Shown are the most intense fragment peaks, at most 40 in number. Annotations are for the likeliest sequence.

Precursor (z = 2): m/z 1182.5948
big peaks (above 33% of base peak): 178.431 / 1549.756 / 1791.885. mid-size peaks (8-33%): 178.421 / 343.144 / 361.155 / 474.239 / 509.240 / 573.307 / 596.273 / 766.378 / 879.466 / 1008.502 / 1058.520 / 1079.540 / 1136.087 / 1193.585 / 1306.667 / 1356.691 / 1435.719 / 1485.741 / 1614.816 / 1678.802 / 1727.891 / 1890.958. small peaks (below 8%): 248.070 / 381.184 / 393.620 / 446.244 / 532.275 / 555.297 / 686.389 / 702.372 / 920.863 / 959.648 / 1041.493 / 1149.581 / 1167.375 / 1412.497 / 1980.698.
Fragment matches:
381.184: y3
509.240: y5
596.273: y6
766.378: y8
879.466: y9
1008.502: y10
1079.540: y11
1193.585: y12
1306.667: y13
1435.719: y14
1549.756: y15
1678.802: y16
1791.885: y17
1890.958: y18
248.070: b2
361.155: b3
474.239: b4
573.307: b5
686.389: b6
1058.520: b9
1356.691: b12
1485.741: b13
532.275: y6-CH4SO
1727.891: y17-CH4SO
343.144: b3-H2O
555.297: b5-H2O
1041.493: b9-NH3
446.244: a4
Ranked matches:
1) C(cam)SLLVLENELNAELGLSGASM(ox)K, 99%
Calculated monoisotopic mass: 2363.1712 Da
Explained intensity: 71%
Cleavages seen: 16 of 21
Source protein: Apolipoprotein B-100 (APOB, P04114)
Residues: 1662-1683
Species: Homo sapiens
Neutral mass: 2363.175 Da
Residues the ladder does not order: C1-S2, G15-L16, G18-A19, S20-K22

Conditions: Sample: Homo sapiens. Conditions of this sample: material: synovial fluid, immunoprecipitated; clinical group: rheumatoid arthritis. Proteolysis: trypsin. Instrument used: Orbitrap Fusion Lumos. Fragmentation used: HCD.